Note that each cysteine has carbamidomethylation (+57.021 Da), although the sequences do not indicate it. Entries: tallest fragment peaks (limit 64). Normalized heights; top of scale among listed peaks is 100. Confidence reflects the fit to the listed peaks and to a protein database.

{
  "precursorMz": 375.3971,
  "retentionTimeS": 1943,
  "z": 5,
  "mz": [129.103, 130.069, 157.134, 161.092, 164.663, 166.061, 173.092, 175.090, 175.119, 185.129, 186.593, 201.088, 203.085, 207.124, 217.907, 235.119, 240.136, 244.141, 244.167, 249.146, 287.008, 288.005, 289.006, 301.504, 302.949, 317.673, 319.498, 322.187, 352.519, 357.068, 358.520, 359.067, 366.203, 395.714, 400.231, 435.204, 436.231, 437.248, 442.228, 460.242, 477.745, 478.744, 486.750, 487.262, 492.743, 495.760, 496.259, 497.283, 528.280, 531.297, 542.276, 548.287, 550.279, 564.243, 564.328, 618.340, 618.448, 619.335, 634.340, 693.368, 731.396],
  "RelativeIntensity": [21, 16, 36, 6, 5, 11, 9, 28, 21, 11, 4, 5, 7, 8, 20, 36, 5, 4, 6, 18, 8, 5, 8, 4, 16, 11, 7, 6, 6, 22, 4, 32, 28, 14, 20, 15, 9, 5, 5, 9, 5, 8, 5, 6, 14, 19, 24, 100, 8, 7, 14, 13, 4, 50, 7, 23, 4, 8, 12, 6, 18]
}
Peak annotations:
175.12 → y1
244.14 → b2
322.19 → y2
395.71 → y6²⁺
436.23 → y3
492.74 → b9²⁺
542.28 → b10²⁺
564.33 → y4
693.37 → y5
Interpretation: RSEGGHRGFVPEKNFR
Match probability: 90%
Mods: none; Elemental formula: C81H125N29O23; Error: -0.6 ppm; Source protein: Thyroid hormone receptor-associated protein 3 (THRAP3, Q9Y2W1); Location: 507-522

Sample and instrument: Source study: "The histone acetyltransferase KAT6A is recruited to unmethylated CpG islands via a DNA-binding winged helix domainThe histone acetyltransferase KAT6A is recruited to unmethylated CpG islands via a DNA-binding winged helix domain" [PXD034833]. The analysed material came from Homo sapiens. Recorded for this sample: strain: HEK293; material: cells; extract: FLAG immunoprecipitation. Proteins were subjected to digestion with trypsin. Instrument: Q Exactive HF; fragmentation: HCD.